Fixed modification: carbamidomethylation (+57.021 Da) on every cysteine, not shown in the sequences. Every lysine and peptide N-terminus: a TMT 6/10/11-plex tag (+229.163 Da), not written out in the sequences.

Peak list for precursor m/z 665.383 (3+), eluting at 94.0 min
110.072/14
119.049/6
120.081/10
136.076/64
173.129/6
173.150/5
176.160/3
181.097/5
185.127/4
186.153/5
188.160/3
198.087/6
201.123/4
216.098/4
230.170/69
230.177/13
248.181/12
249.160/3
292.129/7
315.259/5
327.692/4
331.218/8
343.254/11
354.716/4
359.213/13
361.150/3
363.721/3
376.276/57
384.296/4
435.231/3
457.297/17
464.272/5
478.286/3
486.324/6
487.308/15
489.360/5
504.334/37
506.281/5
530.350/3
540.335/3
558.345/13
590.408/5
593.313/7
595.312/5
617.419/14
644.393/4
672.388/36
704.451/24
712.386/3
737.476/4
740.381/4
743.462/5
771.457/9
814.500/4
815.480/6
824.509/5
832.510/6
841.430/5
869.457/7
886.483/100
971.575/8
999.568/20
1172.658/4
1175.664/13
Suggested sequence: LNTNVDLYQSLQK, 99%
Share of listed intensity explained: 74%; Bond coverage: 12 of 12; Source protein: Mitochondrial intermediate peptidase (MIPEP, Q99797); Protein positions: 152-164; Protein's organism: Homo sapiens; Precursor neutral mass: 1993.127 Da; Order taken from the database: none
Annotation: 886.483 [b6] | 230.170 [intact tag] | 136.076 [immonium Y] | 376.276 [y1] | 504.334 [y2] | 672.388 [b4] | 704.451 [y4] | 999.568 [b7] | 457.297 [b2] | 487.308 [y2-NH3] | 617.419 [y3] | 558.345 [b3] | 343.254 [b1] | 771.457 [b5] | 971.575 [a7] | 869.457 [b6-NH3] | 292.129 [int. YQ] | 198.087 [int. NT-H2O] | 173.129 [int. SL-CO] | 832.510 [y5] | 815.480 [y5-NH3] | 486.324 [y2-H2O] | 315.259 [a1] | 743.462 [a5] | 216.098 [int. NT] | 201.123 [int. SL] | 644.393 [a4] | 814.500 [y5-H2O] | 530.350 [a3] | 540.335 [b3-H2O]

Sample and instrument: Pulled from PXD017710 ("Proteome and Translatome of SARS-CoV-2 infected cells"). The material is from Homo sapiens. The digestion used trypsin. Run on Q Exactive HF, fragmented with HCD.